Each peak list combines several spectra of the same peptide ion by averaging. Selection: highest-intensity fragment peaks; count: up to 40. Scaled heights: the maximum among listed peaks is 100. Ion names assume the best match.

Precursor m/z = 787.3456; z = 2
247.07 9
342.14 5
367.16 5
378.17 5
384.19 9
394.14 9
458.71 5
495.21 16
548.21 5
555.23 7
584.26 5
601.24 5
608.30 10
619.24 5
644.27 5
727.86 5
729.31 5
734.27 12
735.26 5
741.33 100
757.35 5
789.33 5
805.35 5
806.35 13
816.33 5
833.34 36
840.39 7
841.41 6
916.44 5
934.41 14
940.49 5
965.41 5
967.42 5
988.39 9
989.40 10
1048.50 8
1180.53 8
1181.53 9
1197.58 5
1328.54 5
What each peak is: 247.07 b2, 367.16 internal PGPD, 394.14 b3, 495.21 internal PGPDQ, 548.21 b5, 601.24 b6-H2O, 608.30 internal PGPDQI, 619.24 b6, 644.27 y6, 734.27 b7, 735.26 b7 13C, 741.33 y7, 805.35 a8, 833.34 b8, 840.39 y8, 1180.53 y12, 1181.53 y12 13C
Assignment: DMFPGADVPGPDQID
ID confidence: 0.99
Elemental formula: C68H100N16O25S | Calculated monoisotopic mass: 1572.6766 Da | Share of listed intensity explained: 63%

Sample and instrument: This one is from Zea mays. Note that fragmentation was by CID.